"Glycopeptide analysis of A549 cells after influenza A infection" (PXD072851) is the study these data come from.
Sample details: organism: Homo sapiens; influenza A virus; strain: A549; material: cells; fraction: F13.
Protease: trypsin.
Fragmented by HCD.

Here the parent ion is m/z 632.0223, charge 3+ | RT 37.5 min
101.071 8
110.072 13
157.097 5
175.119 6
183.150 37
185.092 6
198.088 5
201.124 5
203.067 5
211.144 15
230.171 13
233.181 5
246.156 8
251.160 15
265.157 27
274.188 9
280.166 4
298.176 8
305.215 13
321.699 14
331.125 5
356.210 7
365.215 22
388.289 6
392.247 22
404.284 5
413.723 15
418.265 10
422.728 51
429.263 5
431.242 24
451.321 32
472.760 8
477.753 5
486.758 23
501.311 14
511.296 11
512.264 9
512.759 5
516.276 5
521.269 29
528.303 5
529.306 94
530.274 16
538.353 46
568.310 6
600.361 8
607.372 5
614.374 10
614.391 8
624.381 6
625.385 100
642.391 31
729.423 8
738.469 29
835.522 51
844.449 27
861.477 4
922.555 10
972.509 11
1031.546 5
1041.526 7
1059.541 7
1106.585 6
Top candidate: [+304.2071]-SHISDQSPLSSK[+304.2071]
Estimated confidence: 99%
Modified residues: a TMTpro tag on the N-terminus and a TMTpro tag on K12; Theoretical neutral mass: 1893.0453 Da; Precursor mass error: -0.1 ppm; Explained intensity: 84%; Bonds covered: 11 of 11; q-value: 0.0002; Protein match: Lamina-associated polypeptide 2, isoform alpha (TMPO, P42166); Residues: 345-356; Protein's organism: Homo sapiens; Stretches of unproven order: none
Fragment assignments: 451.321 [y1]; 538.353 [y2]; 625.385 [y3]; 738.469 [y4]; 835.522 [y5]; 418.265 [y5^2]; 922.555 [y6]; 392.247 [b1]; 529.306 [b2]; 265.157 [b2^2]; 642.391 [b3]; 321.699 [b3^2]; 729.423 [b4]; 365.215 [b4^2]; 844.449 [b5]; 422.728 [b5^2]; 972.509 [b6]; 486.758 [b6^2]; 1059.541 [b7]; 530.274 [b7^2]; 607.372 [y3-18]; 511.296 [b2-18]; 624.381 [b3-18]; 356.210 [b4-18^2]; 413.723 [b5-18^2]; 477.753 [b6-18^2]; 1041.526 [b7-18]; 521.269 [b7-18^2]; 501.311 [a2]; 614.391 [a3]; 1031.546 [a7]; 157.097 [internal SP-28]; 183.150 [internal PL-28]; 185.092 [internal SP]; 201.124 [internal IS]; 203.067 [internal SD]; 211.144 [internal PL]; 280.166 [internal SPL-18]; 298.176 [internal SPL]; 331.125 [internal SDQ]; 101.071 [imm Q]; 110.072 [imm H]; 305.215 [whole tag]